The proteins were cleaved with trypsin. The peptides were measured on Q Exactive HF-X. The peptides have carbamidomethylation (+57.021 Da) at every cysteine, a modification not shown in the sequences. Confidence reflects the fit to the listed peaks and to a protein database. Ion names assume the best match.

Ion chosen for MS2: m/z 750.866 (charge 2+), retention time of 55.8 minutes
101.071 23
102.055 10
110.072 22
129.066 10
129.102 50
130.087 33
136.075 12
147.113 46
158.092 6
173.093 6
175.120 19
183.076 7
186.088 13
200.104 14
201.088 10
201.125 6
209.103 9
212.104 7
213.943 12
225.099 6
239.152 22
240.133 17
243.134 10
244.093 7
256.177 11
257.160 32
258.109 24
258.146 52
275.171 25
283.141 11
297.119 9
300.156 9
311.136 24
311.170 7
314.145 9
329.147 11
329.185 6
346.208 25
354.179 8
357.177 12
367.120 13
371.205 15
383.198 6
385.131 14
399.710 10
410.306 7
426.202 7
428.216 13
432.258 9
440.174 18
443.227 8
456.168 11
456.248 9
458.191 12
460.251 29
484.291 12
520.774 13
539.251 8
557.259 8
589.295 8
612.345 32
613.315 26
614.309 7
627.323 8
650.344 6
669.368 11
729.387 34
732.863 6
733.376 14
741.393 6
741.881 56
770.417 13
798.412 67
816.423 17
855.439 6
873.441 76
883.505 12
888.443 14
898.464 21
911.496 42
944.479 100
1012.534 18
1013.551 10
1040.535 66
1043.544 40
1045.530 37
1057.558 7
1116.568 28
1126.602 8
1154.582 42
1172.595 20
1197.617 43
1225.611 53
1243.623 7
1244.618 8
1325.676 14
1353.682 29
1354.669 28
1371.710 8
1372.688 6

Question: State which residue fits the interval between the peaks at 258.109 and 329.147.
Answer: The separation is 71.038, consistent with alanine (A) at residue mass 71.037.

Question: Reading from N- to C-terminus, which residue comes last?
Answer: Arginine, R.

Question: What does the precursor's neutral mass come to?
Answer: A neutral mass of 1499.717 Da follows from (m/z − 1.00728) × 2.

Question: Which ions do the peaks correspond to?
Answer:
y10 944.479
y9 873.441
y8-H2O 798.412
y13-H2O 1225.611
int(VAS) 258.146
y12-H2O 1154.582
y11 1043.544
y7 729.387
y15-H2O 1353.682
y15-NH3 1354.669
y13-H2O++ 613.315
b3 258.109
b4-H2O 311.136
y12 1172.595
y1 175.120
b5-H2O 440.174
int(VAS-H2O) 240.133
y8 816.423
int(AGA) 200.104
y9-H2O++ 428.216
int(GAEV) 357.177
b5 458.191
b4 329.147
y8-H2O++ 399.710
b2 201.088
a1 102.055
int(AEV) 300.156
y4 432.258
b6 557.259
b6-H2O 539.251
y13 M+1 1244.618
y15 1371.710
y13 1243.623
b2-H2O 183.076
y1-NH3 158.092
y9-H2O 855.439
a2 173.093

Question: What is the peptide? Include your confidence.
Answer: EAGAEVAGSPAEVASR
Match probability: 99%

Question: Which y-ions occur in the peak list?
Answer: y1, y4, y7, y8, y9, y10, y11, y12, y13 and y15.

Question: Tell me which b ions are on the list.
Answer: b2, b3, b4, b5 and b6.

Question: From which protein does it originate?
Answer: 3-hydroxyisobutyrate dehydrogenase (DPMN_176093, A0A9D4EAB0, Dreissena polymorpha), residues 75 to 90.